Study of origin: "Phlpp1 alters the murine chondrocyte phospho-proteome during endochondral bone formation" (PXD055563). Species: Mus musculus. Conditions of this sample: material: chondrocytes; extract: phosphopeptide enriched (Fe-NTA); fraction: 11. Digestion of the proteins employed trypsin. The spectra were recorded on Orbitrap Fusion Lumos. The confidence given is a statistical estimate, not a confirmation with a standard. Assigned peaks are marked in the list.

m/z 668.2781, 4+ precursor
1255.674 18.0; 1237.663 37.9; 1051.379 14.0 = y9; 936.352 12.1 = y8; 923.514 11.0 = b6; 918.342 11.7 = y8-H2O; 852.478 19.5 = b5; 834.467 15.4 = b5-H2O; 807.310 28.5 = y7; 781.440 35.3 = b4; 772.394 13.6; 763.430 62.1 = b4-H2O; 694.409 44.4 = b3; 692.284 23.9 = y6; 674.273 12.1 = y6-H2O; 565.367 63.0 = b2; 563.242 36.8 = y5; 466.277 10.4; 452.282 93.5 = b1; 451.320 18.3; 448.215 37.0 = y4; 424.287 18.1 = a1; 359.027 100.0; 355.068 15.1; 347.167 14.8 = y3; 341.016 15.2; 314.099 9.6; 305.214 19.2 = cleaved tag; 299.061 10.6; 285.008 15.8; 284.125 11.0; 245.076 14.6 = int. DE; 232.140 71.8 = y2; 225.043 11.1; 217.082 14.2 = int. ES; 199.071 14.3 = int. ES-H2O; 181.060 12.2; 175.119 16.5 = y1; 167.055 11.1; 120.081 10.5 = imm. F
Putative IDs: {"(tmtpro)-FLESAAADVS(ph)DEDEDEDTDGR": "99%"}
Modifications: a TMTpro tag on the N-terminus and phosphorylation on S10
Precursor error: +0.3 ppm
Explained intensity: 70%
Backbone bonds with an ion: 15 of 20
Species: Mus musculus
Residues whose order the peaks leave open: A7-E12